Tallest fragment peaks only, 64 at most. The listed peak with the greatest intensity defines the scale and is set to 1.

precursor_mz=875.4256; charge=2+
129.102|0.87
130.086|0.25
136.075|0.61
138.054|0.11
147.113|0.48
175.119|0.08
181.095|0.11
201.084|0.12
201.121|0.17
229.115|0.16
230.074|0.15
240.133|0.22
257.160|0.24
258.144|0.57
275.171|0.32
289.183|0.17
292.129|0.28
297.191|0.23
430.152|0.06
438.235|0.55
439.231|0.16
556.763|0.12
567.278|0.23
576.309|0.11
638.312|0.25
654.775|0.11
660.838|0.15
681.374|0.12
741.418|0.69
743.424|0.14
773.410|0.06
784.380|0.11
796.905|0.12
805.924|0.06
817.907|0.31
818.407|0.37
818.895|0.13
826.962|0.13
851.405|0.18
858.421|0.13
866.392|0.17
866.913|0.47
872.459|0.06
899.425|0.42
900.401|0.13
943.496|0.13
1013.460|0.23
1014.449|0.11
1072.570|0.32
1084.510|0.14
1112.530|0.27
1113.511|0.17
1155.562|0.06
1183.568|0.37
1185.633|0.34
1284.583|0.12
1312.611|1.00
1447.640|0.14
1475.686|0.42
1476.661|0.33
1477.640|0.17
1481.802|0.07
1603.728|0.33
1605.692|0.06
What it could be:
1) DNAEVRVDNVAEYQK | almost certain, 99%
PTMs: none
Elemental formula: C73H116N22O28
Theoretical neutral mass: 1748.8329 Da
Intensity explained: 63%
Cleavages seen: 11 of 14
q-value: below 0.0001
Protein match: T-complex protein 1 subunit eta (A0A7M6UCQ1)
Location: 250-264
Measured neutral mass: 1748.837 Da
Order taken from the database: A3-E4, V5-V7
Interpreted peaks: 129.102 -> y1-18, 130.086 -> y1-17, 136.075 -> Imm-Y, 147.113 -> y1, 201.121 -> int EV-28, 229.115 -> int EV, 230.074 -> b2, 257.160 -> y2-18, 258.144 -> y2-17, 275.171 -> y2, 292.129 -> int YQ, 430.152 -> b4, 438.235 -> y3, 556.763 -> b10^2, 567.278 -> y4, 638.312 -> y5, 660.838 -> y11^2, 784.380 -> b7, 817.907 -> y14^2, 818.407 -> y14^2 iso1, 866.913 -> p-17^2, 899.425 -> b8, 1013.460 -> b9, 1112.530 -> b10, 1183.568 -> b11, 1312.611 -> b12, 1475.686 -> b13, 1603.728 -> b14

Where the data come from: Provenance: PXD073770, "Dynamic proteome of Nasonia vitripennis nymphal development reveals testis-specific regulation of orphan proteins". The sample was prepared from Nasonia vitripennis. The protease here was trypsin. MS/MS acquired on Q Exactive HF.